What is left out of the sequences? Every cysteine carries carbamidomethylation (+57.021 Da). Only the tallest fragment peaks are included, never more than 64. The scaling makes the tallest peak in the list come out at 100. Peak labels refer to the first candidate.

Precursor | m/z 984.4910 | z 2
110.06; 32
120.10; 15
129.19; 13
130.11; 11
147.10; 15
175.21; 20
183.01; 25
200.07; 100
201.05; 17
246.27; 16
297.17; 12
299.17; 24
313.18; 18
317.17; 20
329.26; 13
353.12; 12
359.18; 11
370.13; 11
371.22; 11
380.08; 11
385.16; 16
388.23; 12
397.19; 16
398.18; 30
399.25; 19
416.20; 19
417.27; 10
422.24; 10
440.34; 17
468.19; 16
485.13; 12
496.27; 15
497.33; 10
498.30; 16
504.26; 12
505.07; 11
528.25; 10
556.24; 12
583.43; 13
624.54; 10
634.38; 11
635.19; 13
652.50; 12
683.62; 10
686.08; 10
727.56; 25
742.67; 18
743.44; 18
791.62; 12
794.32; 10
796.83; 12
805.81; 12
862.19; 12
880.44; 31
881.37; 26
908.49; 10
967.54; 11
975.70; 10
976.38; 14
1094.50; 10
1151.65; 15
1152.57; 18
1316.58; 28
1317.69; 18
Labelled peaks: y1 at 147.10; y2 at 246.27; y3 at 359.18; y4 at 496.27; y5 at 583.43; y6 at 743.44; y7 at 880.44; y9 at 1094.50; y10 at 1151.65; y13++ at 742.67; b2 at 200.07; b3 at 313.18; b4 at 370.13; b5 at 485.13; b6 at 556.24; y1-H2O at 129.19; b2-NH3 at 183.01; b4-NH3 at 353.12; b5-NH3 at 468.19; a6 at 528.25; precursor-H2O++ at 975.70; H immonium at 110.06; F immonium at 120.10
Proposed peptide: AQLGDAFNGTIHCSHIVK
Confidence in the match: secure
Precursor mass error: -0.4 ppm | Backbone bonds with an ion: 14 of 17 | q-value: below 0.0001 | Protein: Uncharacterized protein (SPN3US_0022, G5DEB5) | Protein positions: 448-465 | Observed mass: 1966.967 Da | Order not fixed by the main ion series: A1-Q2, F7-N8, T10-I11

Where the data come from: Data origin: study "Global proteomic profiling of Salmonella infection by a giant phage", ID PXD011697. Species: Salmonella phage SPN3US. Sample conditions: material: cells; medium: M9CA medium with glucose. Digestion: trypsin. Which instrument? Orbitrap Fusion Lumos. Low-resolution MS/MS; allow 0.5 m/z on fragment masses.